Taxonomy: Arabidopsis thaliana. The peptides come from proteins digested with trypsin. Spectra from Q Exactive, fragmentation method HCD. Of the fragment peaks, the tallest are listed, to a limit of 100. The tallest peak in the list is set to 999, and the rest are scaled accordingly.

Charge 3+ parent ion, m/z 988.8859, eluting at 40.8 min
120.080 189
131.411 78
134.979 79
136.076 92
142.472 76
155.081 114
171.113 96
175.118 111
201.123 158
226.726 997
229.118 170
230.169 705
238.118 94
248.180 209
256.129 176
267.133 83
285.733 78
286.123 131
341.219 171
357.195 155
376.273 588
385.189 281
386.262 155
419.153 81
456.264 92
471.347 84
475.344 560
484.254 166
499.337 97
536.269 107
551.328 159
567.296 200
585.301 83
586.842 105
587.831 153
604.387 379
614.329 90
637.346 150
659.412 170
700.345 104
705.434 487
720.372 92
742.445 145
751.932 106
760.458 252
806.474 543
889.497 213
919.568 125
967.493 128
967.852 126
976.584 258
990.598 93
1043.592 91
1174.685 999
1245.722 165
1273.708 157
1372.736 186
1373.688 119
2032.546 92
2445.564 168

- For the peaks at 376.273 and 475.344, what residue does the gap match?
  Peak-to-peak difference 99.071; matches valine (V), residue mass 99.068.

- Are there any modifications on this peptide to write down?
  Yes. Modification(s): a TMT 6/10/11-plex tag on K7 and a TMT 6/10/11-plex tag on K24.

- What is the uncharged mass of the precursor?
  Evaluating 3 × (m/z − 1.00728) gives 2963.636 Da.

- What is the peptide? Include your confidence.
  1) VETGMIK[TMT6plex]PGMVVTFAPTGLTTEVK[TMT6plex] (confident)

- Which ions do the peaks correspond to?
  1174.685 [y9+]; 230.169 [cleaved tag]; 376.273 [y1+]; 475.344 [y2+]; 806.474 [y5+]; 705.434 [y4+]; 604.387 [y3+]; 385.189 [int(PGMV)]; 976.584 [y7+]; 120.080 [Imm-F]; 1372.736 [b11+]; 256.129 [int(PTG)]; 229.118 [b2+]; 659.412 [int(GMIK[TMT6plex])]; 484.254 [int(PGMVV)]; 1245.722 [y10+]; 201.123 [a2+]; 637.346 [b10++]; 286.123 [int(PGM)]; 919.568 [y6+]; 155.081 [int(PG)]; 171.113 [int(GL)]; 238.118 [int(PTG-H2O)]; 471.347 [int(IK[TMT6plex])]; 585.301 [int(PGMVVT)]; 419.153 [int(ETGM)]

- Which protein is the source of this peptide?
  Elongation factor 1-alpha 1 (A1, P0DH99), residues 255 to 278 (shared; other genes: 1).

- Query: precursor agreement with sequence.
  The expected m/z is 988.8900, making the error -4.1 ppm.